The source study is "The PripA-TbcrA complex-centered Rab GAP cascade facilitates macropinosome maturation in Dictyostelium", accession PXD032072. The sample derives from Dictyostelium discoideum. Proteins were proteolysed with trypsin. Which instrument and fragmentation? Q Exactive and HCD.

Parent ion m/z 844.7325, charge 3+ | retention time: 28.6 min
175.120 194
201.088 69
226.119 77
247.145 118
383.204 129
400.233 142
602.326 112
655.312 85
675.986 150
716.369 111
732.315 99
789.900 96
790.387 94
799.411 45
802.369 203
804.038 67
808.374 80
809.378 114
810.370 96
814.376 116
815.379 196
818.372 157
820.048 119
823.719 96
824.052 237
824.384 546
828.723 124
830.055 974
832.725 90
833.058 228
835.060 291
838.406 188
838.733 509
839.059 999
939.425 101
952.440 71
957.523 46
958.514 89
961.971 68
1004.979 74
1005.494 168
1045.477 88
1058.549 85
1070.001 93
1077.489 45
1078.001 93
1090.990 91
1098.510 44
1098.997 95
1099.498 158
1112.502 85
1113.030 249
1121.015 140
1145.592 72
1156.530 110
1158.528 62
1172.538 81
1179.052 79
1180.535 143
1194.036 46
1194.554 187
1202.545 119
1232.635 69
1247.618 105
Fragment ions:
175.120  y1
400.233  y3
602.326  y5
716.369  y6
957.523  y9
1058.549  y10
1145.592  y11
1232.635  y12
1077.489  y20(2+)
1121.015  y21(2+)
1202.545  y22(2+)
383.204  y3-NH3
1112.502  y21-NH3(2+)
1194.036  y22-NH3(2+)
838.733  parent-H2O(3+)
839.059  parent-NH3(3+)
Best candidate: KYSESSQQPLNSSTGAINTTPQR with a calcium ion in place of two protons (+37.947 Da) (unlocalised)
Assignment confidence: very likely